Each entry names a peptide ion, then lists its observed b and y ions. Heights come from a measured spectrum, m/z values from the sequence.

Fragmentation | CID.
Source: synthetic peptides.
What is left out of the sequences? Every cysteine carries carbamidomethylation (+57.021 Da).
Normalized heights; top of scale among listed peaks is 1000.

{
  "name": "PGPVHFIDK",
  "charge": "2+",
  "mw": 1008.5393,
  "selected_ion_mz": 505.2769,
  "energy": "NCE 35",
  "x": [147.1128,155.0815,252.1343,261.6497,262.1397,318.1686,330.1792,351.2027,375.2238,379.7134,428.2398,432.2242,456.7505,488.2616,522.2922,635.3300,659.3511,748.4141,758.4196,855.4723,863.4410,912.4938],
  "int": [228,70,72,368,368,36,47,160,233,33,940,267,618,1000,207,197,323,471,127,443,871,305],
  "assignment": ["y1+","b2+","b3+","y4++","y2+","b6++","y5++","b4+","y3+","y6++","y7++","b8++","y8++","b5+","y4+","b6+","y5+","b7+","y6+","y7+","b8+","y8+"]
}

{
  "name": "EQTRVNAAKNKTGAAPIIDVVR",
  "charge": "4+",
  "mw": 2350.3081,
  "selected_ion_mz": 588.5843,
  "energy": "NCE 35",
  "x": [175.1190,187.1315,258.1085,258.1323,274.1874,301.1870,333.5174,357.7291,359.1561,364.6879,371.5317,373.2558,400.2065,406.2554,413.9188,414.2301,435.7250,441.7740,447.9126,477.2926,488.2827,490.5988,494.6315,505.8033,514.2778,518.3105,541.9896,546.6288,556.3271,556.7940,580.0038,584.3235,601.3668,613.0267,614.3256,620.3746,660.3605,671.3653,693.3833,698.7429,699.8760,714.4509,726.4061,728.3686,735.3946,741.4291,741.4435,770.9131,776.9621,799.4057,811.5036,812.4807,819.4395,869.5021,870.4428,875.9816,882.5407,919.0363,932.5236,953.5778,990.0370,998.5378,1010.5993,1039.5713,1111.6400,1111.6470,1112.5807,1240.6757,1341.7234],
  "int": [59,14,8,8,35,45,13,80,17,14,19,212,18,750,18,18,2,65,44,28,451,99,43,28,147,36,127,119,124,244,264,7,716,103,61,39,266,145,89,132,45,244,118,82,170,115,115,1000,58,9,432,234,92,53,66,205,29,2,30,21,5,15,14,9,2,2,4,4,1],
  "assignment": ["y1+","y3++","b2+","b4++","y2+","y5++","b9+++","y6++","b3+","b6++","b10+++","y3+","b7++","y7++","y12+++","b11+++","b8++","y8++","b12+++","y9++","y4+","b14+++","y14+++","y10++","b15+++","y15+++","y16+++","b16+++","y11++","b10++","y17+++","b17+++","y5+","y18+++","b5+","y12++","b19+++","b12++","b20+++","y20+++","b13++","y6+","b21+++","b6+","b14++","y21+++","y14++","b15++","y15++","b7+","y7+","y16++","b16++","y17++","b8+","b17++","y8+","y18++","b18++","y9+","b19++","b9+","y10+","b20++","y21++","y11+","b10+","b11+","b12+"]
}

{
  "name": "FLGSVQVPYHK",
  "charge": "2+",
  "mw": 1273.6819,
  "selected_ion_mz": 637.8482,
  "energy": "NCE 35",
  "x": [261.1598,284.1717,318.1812,322.1818,386.2110,405.2133,447.2350,479.2613,504.2816,507.7720,544.2878,564.3140,564.7955,632.3402,643.3562,731.4086,771.4148,828.4614,870.4832,957.5153,991.5247,1014.5367,1127.6207,1128.5836],
  "int": [98,44,35,1,7,33,31,35,268,495,1000,148,148,1,157,256,382,11,203,76,29,615,10,133],
  "assignment": ["b2+","y2+","b3+","y5++","y6++","b4+","y3+","y8++","b5+","y9++","y4+","y10++","b10++","b6+","y5+","b7+","y6+","b8+","y7+","y8+","b9+","y9+","y10+","b10+"]
}

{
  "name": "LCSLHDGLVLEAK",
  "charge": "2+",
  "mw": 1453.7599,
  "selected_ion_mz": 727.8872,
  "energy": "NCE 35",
  "x": [218.1499,274.1220,336.7182,347.1925,361.1540,365.2289,392.1763,460.2766,474.2381,491.2718,498.2526,547.8138,554.7946,559.3450,591.3299,611.2970,619.3159,654.8345,671.3452,672.4291,729.4505,783.3454,844.4775,896.4294,981.5364,995.4979,1094.6205,1108.5819,1181.6525,1237.6245,1308.6616,1341.6831],
  "int": [109,93,1,76,131,9,1,253,29,218,63,79,34,170,437,247,33,39,524,56,26,40,690,224,1000,499,209,289,588,639,224,8],
  "assignment": ["y2+","b2+","y6++","y3+","b3+","y7++","b7++","y4+","b4+","y9++","b9++","y10++","b10++","y5+","y11++","b5+","b11++","b12++","y12++","y6+","y7+","b7+","y8+","b8+","y9+","b9+","y10+","b10+","y11+","b11+","b12+","y12+"]
}

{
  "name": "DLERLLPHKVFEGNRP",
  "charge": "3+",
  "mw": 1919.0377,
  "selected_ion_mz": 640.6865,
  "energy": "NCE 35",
  "x": [193.6110,229.1183,272.1717,314.1767,358.1609,360.1772,370.7187,386.2146,409.7114,419.2451,443.2361,473.7589,487.7745,514.2620,542.2883,551.8220,572.2787,590.8147,601.3562,627.3461,647.3568,674.8904,719.3471,739.4117,740.4301,767.9225,781.9493,818.4155,824.9439,837.4828,846.4706,946.5105,974.5418,1083.5695,1102.6367,1180.6222,1201.7052],
  "int": [2,3,6,5,7,12,7,31,20,25,154,348,134,46,44,1000,122,185,823,104,7,127,609,187,397,28,34,731,30,56,36,134,433,15,42,3,4],
  "assignment": ["y3++","b2+","y2+","b5++","b3+","y6++","b6++","y3+","y7++","b7++","y4+","y8++","b8++","b4+","y9++","b9++","y5+","y10++","b10++","b5+","y11++","b11++","y6+","b12++","b6+","b13++","y13++","y7+","b14++","b7+","y14++","y8+","b8+","y9+","b9+","y10+","b10+"]
}

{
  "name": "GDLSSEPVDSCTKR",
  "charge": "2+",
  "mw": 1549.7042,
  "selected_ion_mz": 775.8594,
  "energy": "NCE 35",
  "x": [286.1397,303.2139,373.1718,404.2616,433.2134,460.2038,481.7398,546.2611,564.2922,589.2464,589.7772,633.2932,651.3243,686.2991,689.8352,747.3486,766.3512,785.3676,865.4196,900.3945,962.4724,987.4266,1091.5150,1147.4572,1178.5470,1248.5049,1265.5791,1376.5999,1378.6631],
  "int": [22,10,29,21,2,9,82,27,18,151,151,179,317,7,698,28,246,8,20,83,1000,4,95,6,89,7,40,16,4],
  "assignment": ["b3+","y2+","b4+","y3+","y7++","b5+","y8++","y9++","y4+","b6+","y10++","y11++","y5+","b7+","y12++","y13++","y6+","b8+","y7+","b9+","y8+","b10+","y9+","b11+","y10+","b12+","y11+","b13+","y12+"]
}

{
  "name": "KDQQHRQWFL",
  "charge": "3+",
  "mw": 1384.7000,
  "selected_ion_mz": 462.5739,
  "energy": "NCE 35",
  "x": [132.1019,244.1292,279.1703,372.1878,375.2083,397.2068,443.7378,500.2463,507.7670,554.2758,571.7963,593.3082,627.8100,629.3098,637.3052,749.4093,793.4064,886.4683,921.4650],
  "int": [24,16,74,17,7,88,34,9,3,260,56,5,1000,337,103,25,66,4,1],
  "assignment": ["y1+","b2+","y2+","b3+","y5++","b6++","y6++","b4+","y7++","b8++","y8++","y4+","b9++","y9++","b5+","y5+","b6+","y6+","b7+"]
}

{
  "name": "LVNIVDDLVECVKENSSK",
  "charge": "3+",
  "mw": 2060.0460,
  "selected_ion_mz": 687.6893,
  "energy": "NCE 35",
  "x": [213.1598,218.1135,282.6348,321.1768,327.2027,396.2165,435.2198,440.2867,476.2318,539.3552,540.7531,564.2624,590.2874,654.3821,692.3574,704.3428,749.4027,761.8563,769.4091,791.4258,811.3905,813.9240,867.9326,870.9455,882.4931,914.4615,924.9540,951.4564,957.9775,974.4882,981.5615,1080.4990,1179.5674,1292.6515,1369.7031],
  "int": [33,1,1,1,65,5,4,69,11,31,32,5,17,30,1,35,2,208,12,7,597,10,171,6,14,4,1000,4,6,32,5,2,1,1,1],
  "assignment": ["b2+","y4++","y5++","y3+","b3+","y7++","y4+","b4+","y8++","b5+","y9++","y5+","y10++","b6+","y6+","y12++","b13++","y13++","b7+","y7+","y14++","b14++","y15++","b15++","b8+","b16++","y16++","y8+","b17++","y17++","b9+","y9+","y10+","y11+","b12+"]
}

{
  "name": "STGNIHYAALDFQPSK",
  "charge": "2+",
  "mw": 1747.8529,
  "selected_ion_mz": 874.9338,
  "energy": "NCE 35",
  "x": [246.1084,331.1976,360.1514,422.7010,453.2400,458.2196,459.2562,473.2354,488.7585,570.2902,572.2751,606.3246,610.2944,638.8196,695.3617,721.3515,752.3832,758.3650,773.3577,780.8939,831.4177,834.4356,844.3948,905.4727,915.4319,976.5098,1028.5160,1139.5731,1143.5430,1276.6321,1290.6113,1389.7162,1418.6699,1515.7227,1560.7805,1602.7546,1661.8282],
  "int": [8,564,61,50,55,8,71,136,79,171,68,774,396,191,140,371,352,177,459,352,410,433,519,474,253,856,425,971,794,992,254,46,1000,156,15,95,10],
  "assignment": ["b3+","y3+","b4+","b8++","y8++","b9++","y4+","b5+","y9++","y10++","b11++","y5+","b6+","y11++","y12++","y6+","y13++","b14++","b7+","y14++","y15++","y7+","b8+","y8+","b9+","y9+","b10+","y10+","b11+","y11+","b12+","y12+","b13+","b14+","y14+","b15+","y15+"]
}

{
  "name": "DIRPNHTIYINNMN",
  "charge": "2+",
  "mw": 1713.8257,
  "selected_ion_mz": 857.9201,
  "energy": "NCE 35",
  "x": [264.1013,378.1442,385.2194,417.7145,474.2565,482.2722,492.1871,555.7881,560.2662,596.3151,605.2712,612.3302,617.2877,669.3517,726.3731,733.3740,743.8646,768.3345,791.8934,800.4067,834.4217,881.4186,947.5057,982.4662,1110.5691,1119.5251,1223.6531,1233.5681,1330.6208,1337.6960,1451.7390,1486.7219,1582.7794],
  "int": [4,18,85,22,35,12,62,128,24,53,60,117,18,239,522,176,155,250,1000,837,153,46,894,35,328,35,453,8,78,77,11,7,1],
  "assignment": ["y2+","y3+","b3+","b7++","b8++","b4+","y4+","b9++","y9++","b5+","y5+","b10++","y10++","b11++","b12++","b6+","y12++","y6+","b13++","y13++","b7+","y7+","b8+","y8+","b9+","y9+","b10+","y10+","y11+","b11+","b12+","y12+","b13+"]
}

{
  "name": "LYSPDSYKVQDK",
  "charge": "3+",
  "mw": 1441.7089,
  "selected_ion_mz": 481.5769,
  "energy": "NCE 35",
  "x": [147.1128,195.6028,245.1370,262.1397,277.1547,309.1845,364.1867,390.1983,434.2322,489.2667,491.7456,527.2662,540.2720,576.2664,583.7880,591.2955,617.3617,648.8090,665.3197,780.4250,867.4570,982.4840,1053.5251,1079.5367,1166.5688,1181.5837],
  "int": [3,1,1,1,151,1,15,2,28,2,7,1,62,7,1000,2,2,4,179,1,2,1,1,1,1,1],
  "assignment": ["y1+","y3++","y4++","y2+","b2+","y5++","b3+","y3+","y7++","y4+","y8++","b9++","y9++","b5+","y10++","b10++","y5+","b11++","y11++","y6+","y7+","y8+","b9+","y9+","y10+","b10+"]
}

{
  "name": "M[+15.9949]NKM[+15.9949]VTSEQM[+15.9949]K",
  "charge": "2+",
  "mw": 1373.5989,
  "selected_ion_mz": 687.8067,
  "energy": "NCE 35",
  "x": [262.0856,294.1482,319.6443,369.1697,370.1682,390.1806,412.6857,419.7024,422.2068,493.2201,537.2159,541.2363,551.2494,557.2676,614.7540,636.2844,638.2814,737.3320,739.3291,824.3641,838.3975,953.4067,985.4329,1081.4652,1113.5278,1227.5708,1228.5006],
  "int": [176,130,22,20,10,162,26,37,197,242,338,49,269,695,360,420,1000,286,737,110,453,483,864,107,195,68,68],
  "assignment": ["b2+","y2+","y5++","b6++","y6++","b3+","b7++","y7++","y3+","y8++","b4+","b9++","y4+","y9++","b10++","b5+","y5+","b6+","y6+","b7+","y7+","b8+","y8+","b9+","y9+","y10+","b10+"]
}